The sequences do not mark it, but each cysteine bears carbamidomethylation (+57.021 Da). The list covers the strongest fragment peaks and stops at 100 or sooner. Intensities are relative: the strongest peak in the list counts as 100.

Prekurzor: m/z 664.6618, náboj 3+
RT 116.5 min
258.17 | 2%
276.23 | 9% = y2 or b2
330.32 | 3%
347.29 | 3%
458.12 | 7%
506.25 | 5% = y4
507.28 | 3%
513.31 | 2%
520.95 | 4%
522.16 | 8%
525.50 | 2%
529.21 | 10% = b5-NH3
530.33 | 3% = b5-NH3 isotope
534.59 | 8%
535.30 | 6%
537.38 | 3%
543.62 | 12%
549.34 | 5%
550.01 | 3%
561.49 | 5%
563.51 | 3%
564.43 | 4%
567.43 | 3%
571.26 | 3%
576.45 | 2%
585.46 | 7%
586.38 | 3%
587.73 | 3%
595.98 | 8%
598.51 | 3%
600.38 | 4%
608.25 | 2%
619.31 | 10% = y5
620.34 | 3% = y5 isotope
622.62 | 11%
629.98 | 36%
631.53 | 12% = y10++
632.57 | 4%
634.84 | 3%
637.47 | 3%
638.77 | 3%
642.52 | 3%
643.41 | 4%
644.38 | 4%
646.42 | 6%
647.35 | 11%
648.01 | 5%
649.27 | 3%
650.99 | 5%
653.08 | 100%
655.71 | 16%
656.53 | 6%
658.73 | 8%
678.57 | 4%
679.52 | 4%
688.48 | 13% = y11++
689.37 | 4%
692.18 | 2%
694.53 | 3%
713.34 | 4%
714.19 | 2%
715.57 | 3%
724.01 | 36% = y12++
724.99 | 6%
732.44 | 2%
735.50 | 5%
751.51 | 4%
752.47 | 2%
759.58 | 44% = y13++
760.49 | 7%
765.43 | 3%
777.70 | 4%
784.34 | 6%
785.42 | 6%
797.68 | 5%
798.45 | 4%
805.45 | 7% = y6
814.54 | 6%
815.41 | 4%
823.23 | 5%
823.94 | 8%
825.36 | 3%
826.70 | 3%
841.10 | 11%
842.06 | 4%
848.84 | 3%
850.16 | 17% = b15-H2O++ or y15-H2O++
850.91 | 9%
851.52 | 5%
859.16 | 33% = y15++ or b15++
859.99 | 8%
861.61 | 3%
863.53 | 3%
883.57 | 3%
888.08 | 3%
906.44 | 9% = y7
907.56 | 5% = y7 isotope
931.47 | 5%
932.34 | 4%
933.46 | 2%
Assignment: QFAQAANAFHTWLTETR
Chance of being right: 0.99
Modified residues: none
Molecular formula: C90H130N26O26
Calculated monoisotopic mass: 1990.9650 Da
Mass error: -0.7 ppm
Matched intensity: 29%
Order taken from the database: Q1-Q4, A8-H10, T14-R17

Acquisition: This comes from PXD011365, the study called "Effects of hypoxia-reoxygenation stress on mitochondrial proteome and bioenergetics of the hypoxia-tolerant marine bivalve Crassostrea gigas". The biological material was derived from Magallana gigas. Sample details: material: gill mitochondria; extract: phosphoprotein-enriched mitochondrial proteins. For digestion, trypsin was used. The data were collected using CID fragmentation. The fragment scans are low resolution (about ±0.5 m/z).